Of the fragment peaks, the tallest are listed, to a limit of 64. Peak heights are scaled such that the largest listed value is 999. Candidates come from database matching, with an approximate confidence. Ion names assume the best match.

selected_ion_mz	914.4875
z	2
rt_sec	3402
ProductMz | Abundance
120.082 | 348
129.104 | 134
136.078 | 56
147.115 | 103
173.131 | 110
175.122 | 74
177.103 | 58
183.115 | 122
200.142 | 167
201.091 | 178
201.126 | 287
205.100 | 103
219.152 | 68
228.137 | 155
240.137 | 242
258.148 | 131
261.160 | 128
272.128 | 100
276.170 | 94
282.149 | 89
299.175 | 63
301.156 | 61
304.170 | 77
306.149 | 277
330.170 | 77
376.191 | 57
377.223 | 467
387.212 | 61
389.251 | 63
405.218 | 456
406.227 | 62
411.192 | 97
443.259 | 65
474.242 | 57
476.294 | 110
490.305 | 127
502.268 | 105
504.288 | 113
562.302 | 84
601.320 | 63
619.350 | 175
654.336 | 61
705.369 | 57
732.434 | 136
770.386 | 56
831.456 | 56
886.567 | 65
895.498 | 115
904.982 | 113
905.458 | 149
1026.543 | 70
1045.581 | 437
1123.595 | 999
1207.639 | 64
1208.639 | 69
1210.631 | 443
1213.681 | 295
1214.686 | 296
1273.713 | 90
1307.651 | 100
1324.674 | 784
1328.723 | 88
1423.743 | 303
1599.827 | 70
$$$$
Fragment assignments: 175.122: y1 | 276.170: y2 | 490.305: y4 | 619.350: y5 | 732.434: y6 | 895.498: y7 | 1026.543: y8 | 1123.595: y9 | 562.302: y9^2+ | 1210.631: y10 | 1324.674: y11 | 1423.743: y12 | 201.126: b2 | 258.148: b3 | 405.218: b4 | 504.288: b5 | 705.369: b7 | 1307.651: y11-NH3 | 183.115: b2-H2O | 240.137: b3-H2O | 387.212: b4-H2O | 173.131: a2 | 377.223: a4 | 476.294: a5 | 177.103: int(GF-CO) | 205.100: int(GF) | 301.156: int(VNS) | 304.170: int(GFV) | 306.149: int(TGF) | 120.082: immonium F | 136.078: immonium Y
Leading candidate: VTGFVNSPMYIETLTR, probability 90%
Elemental formula: C82H130N20O25S
Theoretical neutral mass: 1826.9237 Da
Precursor mass error: +20.1 ppm
Bonds covered: 13 of 15
Protein: FtsX-like permease family protein (RAK27_01070, A0AAW9K4I5)
Protein positions: 170-185
Protein's organism: Carnobacterium maltaromaticum

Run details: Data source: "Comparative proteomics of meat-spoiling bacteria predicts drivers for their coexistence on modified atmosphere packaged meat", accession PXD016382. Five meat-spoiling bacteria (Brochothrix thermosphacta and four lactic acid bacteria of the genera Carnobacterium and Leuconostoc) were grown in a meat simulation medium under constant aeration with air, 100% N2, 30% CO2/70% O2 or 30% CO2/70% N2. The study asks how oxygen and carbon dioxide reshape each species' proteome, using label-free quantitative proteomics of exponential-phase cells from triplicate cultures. Conditions of this sample: material: bacterial cells; medium: meat simulation medium; time: exponential growth phase. Cleaved with trypsin. MS2 spectra: HCD, acquired on Q Exactive HF-X.